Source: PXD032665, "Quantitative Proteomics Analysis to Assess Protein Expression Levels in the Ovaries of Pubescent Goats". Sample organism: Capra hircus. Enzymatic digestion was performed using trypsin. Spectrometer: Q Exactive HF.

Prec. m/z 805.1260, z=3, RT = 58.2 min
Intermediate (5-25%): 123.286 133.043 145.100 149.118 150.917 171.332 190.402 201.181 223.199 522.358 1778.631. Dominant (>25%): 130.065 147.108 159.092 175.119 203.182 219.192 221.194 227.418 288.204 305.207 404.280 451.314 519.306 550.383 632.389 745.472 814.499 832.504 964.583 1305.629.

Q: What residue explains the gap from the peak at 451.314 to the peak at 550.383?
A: The observed gap, 99.069, agrees with the residue mass of valine (V), 99.068.

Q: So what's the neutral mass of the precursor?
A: Multiplying (m/z − 1.00728) by 3 gives a neutral mass of 2412.356 Da.

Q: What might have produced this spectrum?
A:
1) (itraq8)-VDIISWGC(cam)TITALEVK(itraq8) (prob. 99%)

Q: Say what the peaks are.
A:
133.04 → imm. C(cam)
159.09 → imm. W
404.28 → b1
451.31 → y1
519.31 → b2
550.38 → y2
632.39 → b3
745.47 → b4
814.50 → b5-H2O
832.50 → b5
964.58 → y6